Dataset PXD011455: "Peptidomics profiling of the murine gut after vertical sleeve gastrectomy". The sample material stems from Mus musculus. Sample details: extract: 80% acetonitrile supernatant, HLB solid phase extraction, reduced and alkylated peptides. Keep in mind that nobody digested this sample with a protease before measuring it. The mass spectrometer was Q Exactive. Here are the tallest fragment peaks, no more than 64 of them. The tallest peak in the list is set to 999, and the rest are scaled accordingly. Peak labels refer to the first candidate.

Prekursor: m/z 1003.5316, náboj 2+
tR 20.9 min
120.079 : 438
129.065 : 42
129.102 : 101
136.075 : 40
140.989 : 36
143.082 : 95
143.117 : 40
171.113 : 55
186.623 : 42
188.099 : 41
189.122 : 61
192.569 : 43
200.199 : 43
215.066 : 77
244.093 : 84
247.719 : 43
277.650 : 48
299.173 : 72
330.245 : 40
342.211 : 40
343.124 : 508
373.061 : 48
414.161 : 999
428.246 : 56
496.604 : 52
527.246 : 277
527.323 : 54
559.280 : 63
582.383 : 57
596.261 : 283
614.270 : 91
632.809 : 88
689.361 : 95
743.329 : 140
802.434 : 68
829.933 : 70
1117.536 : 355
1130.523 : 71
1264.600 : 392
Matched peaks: 120.079 immonium F, 129.065 internal-AG, 143.082 internal-AA, 171.113 y2-H2O, 189.122 y2, 215.066 b2, 244.093 internal-DQ, 299.173 internal-LAGG, 343.124 b3, 414.161 b4, 527.246 b5, 559.280 b10^2, 596.261 b6-H2O, 614.270 b6, 632.809 b11^2, 689.361 b12^2, 743.329 b7-H2O, 829.933 b16-NH3^2, 1117.536 b10, 1264.600 b11
Peptide call: (+42.01)-GDQALSFLKDFLAGGIAAAV
Match probability: 90%
Modified residues: acetylation on the N-terminus | Elemental formula: C92H144N22O28 | Explained intensity: 82% | Cleavages seen: 9 of 19 | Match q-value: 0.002 | Protein: ADP/ATP translocase 1 (Slc25a4, P48962) | Organism: Mus musculus